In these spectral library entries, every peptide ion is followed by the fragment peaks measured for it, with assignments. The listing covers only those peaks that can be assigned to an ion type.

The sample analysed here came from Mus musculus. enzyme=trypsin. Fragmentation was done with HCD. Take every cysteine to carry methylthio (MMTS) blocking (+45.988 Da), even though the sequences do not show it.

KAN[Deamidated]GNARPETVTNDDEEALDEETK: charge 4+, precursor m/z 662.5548
<pre>
792.866: 1.000 (b15(2+))
805.393: 0.849 (y7)
734.356: 0.815 (y6)
621.272: 0.772 (y5)
857.387: 0.668 (b16(2+))
570.293: 0.569 (b11(2+))
934.436: 0.442 (y8)
921.909: 0.356 (b17(2+))
620.818: 0.292 (b12(2+))
677.839: 0.246 (b13(2+))
248.160: 0.230 (y2)
506.246: 0.230 (y4)
957.428: 0.202 (b18(2+))
784.357: 0.193 (b15-NH3(2+))
315.166: 0.175 (b3)
520.759: 0.170 (b10(2+))
245.077: 0.165 (int. DE)
1063.479: 0.157 (y9)
848.877: 0.137 (b16-NH3(2+))
612.314: 0.124 (b12-H2O(2+) M+1)
259.092: 0.117 (int. EE)
916.426: 0.114 (y8-H2O)
611.813: 0.111 (b12-H2O(2+))
241.082: 0.102 (int. EE-H2O)
913.398: 0.092 (b17-NH3(2+))
147.113: 0.084 (y1)
561.290: 0.083 (b11-H2O(2+))
669.332: 0.083 (b13-NH3(2+))
377.203: 0.079 (y3)
359.194: 0.078 (y3-H2O)
783.859: 0.078 (b15-H2O(2+))
446.152: 0.076 (int. TNDD)
</pre>
Estimated confidence: 95%